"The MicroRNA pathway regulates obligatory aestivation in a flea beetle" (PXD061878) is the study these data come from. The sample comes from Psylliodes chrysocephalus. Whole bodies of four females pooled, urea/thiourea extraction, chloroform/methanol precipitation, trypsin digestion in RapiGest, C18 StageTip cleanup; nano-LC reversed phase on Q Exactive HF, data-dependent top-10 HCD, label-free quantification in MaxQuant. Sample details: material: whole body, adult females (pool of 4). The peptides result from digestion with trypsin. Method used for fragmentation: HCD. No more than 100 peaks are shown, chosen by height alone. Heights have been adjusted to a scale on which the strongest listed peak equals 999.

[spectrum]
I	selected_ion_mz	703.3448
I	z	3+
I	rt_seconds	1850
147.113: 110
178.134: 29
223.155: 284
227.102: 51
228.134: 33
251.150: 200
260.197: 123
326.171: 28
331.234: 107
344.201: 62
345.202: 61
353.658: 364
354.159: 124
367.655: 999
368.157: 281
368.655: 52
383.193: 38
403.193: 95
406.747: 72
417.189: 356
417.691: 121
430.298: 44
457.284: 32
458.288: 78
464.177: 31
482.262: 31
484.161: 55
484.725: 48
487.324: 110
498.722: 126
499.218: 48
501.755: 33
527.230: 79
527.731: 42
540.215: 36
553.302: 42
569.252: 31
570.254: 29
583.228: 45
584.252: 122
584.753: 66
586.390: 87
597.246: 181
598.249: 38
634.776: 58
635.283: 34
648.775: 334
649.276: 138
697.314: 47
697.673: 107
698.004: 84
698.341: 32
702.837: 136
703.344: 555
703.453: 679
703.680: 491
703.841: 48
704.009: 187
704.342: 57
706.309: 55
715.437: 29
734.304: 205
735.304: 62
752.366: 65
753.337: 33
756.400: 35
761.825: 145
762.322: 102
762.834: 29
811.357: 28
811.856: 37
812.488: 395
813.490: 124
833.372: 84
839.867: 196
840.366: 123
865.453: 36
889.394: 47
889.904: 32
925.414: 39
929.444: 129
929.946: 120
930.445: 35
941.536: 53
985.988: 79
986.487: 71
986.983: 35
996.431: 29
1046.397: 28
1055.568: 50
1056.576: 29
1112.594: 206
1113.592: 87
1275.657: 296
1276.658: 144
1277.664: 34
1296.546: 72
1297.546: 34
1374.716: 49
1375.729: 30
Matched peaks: 147.113 is y1 | 223.155 is a2 | 227.102 is int. EP | 228.134 is int. GVA | 251.150 is b2 | 260.197 is y2 | 326.171 is int. PEV | 331.234 is y3 | 367.655 is b6^2 | 368.157 is b6^2 13C | 368.655 is b6^2 13C2 | 383.193 is int. PEVG | 406.747 is y8^2 | 417.189 is b7^2 | 417.691 is b7^2 13C | 430.298 is y4 | 464.177 is int. YGNE | 482.262 is int. PEVGV | 484.161 is int. DC[Carbamidomethyl]AH | 487.324 is y5 | 498.722 is b8^2 | 527.230 is b9^2 | 527.731 is b9^2 13C | 553.302 is int. PEVGVA | 569.252 is a5 | 584.252 is b10^2 | 584.753 is b10^2 13C | 586.390 is y6 | 597.246 is b5 | 598.249 is b5 13C | 648.775 is b11^2 | 649.276 is b11^2 13C | 697.673 is p-17^3 | 698.004 is p-17^3 13C | 698.341 is p-17^3 13C2 | 703.344 is p^3 | 703.680 is p^3 13C | 704.009 is p^3 13C2 | 704.342 is p^3 13C3 | 706.309 is a6 | 715.437 is y7 | 734.304 is b6 | 735.304 is b6 13C | 756.400 is y14^2 | 761.825 is b13^2 | 762.322 is b13^2 13C | 811.357 is b14^2 | 811.856 is b14^2 13C | 812.488 is y8 | 813.490 is y8 13C | 833.372 is b7 | 839.867 is b15^2 | 840.366 is b15^2 13C | 889.394 is b16^2 | 929.444 is y17^2 | 929.946 is y17^2 13C | 930.445 is y17^2 13C2 | 941.536 is y9 | 985.988 is y18^2 | 986.487 is y18^2 13C | 986.983 is y18^2 13C2 | 996.431 is b8 | 1055.568 is y10 | 1056.576 is y10 13C | 1112.594 is y11 | 1113.592 is y11 13C | 1275.657 is y12 | 1276.658 is y12 13C | 1277.664 is y12 13C2 | 1296.546 is b11 | 1297.546 is b11 13C | 1374.716 is y13 | 1375.729 is y13 13C
Top candidate: HIDC[Carbamidomethyl]AHVYGNEPEVGVALK
P(correct): 99%
Runners-up: none close
PTMs: carbamidomethylation on C4; Mass error: -1.5 ppm; Share of listed intensity explained: 80%; Backbone bonds with an ion: 16 of 18; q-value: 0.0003; Protein's organism: Psylliodes chrysocephalus; Neutral mass: 2107.013 Da